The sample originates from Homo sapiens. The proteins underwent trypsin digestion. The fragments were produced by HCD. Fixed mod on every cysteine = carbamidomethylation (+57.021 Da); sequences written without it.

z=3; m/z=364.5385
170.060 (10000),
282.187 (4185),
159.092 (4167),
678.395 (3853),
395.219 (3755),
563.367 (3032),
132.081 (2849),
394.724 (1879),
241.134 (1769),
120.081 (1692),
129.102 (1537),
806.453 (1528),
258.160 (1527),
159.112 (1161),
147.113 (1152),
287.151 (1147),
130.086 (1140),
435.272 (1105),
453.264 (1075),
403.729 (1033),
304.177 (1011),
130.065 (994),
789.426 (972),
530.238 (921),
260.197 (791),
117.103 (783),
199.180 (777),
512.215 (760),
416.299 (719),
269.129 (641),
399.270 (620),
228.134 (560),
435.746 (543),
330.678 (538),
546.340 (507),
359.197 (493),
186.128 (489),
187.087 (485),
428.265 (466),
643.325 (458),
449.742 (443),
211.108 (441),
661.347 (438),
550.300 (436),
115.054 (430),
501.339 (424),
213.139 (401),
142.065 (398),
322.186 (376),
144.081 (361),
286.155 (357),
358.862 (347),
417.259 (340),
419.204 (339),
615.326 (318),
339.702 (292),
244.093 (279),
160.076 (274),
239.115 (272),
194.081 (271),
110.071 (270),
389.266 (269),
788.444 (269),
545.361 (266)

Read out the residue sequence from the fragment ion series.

From precursor m/z 364.5385 and charge 3+, the neutral mass comes to 1090.594 Da.

y series, reading in from the C-terminus, initial value water plus a proton (19.018):
y1 147.113: +128.095 = K
y2 260.197: +113.084 = L/I
y3 416.299: +156.102 = R
y4 563.367: +147.068 = F
y5 678.395: +115.028 = D
y6 806.453: +128.058 = Q
Remainder from the last y ion to MH+: 285.15 = possibly E + R, or V + W (order not shown)

The steps fix {285.15}QDFRLK, where a mass stands for residues that they leave open. Read L as L or I.

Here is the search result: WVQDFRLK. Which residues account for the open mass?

285.15 Da is WV, whose residues add up to 285.148.
The peptide's calculated mass is 1090.592 Da.

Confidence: confident, 99%
Peak assignments: y1 = 147.11 | y2 = 260.20 | y3 = 416.30 | y4 = 563.37 | y4²⁺ = 282.19 | y5 = 678.40 | y5²⁺ = 339.70 | y6 = 806.45 | y6²⁺ = 403.73 | y7²⁺ = 453.26 | b2 = 286.16 | y1-H2O = 129.10 | y1-NH3 = 130.09 | y3-NH3 = 399.27 | y4-NH3 = 546.34 | y6-H2O = 788.44 | y6-NH3 = 789.43 | y6-H2O²⁺ = 394.72 | y6-NH3²⁺ = 395.22 | b4-NH3 = 512.22 | a2 = 258.16 | parent-NH3³⁺ = 358.86 | internal VQ = 228.13 | internal QD = 244.09 | internal FR = 304.18 | internal FRL = 417.26 | internal DFR = 419.20 | Imm-F = 120.08 | Imm-W = 159.09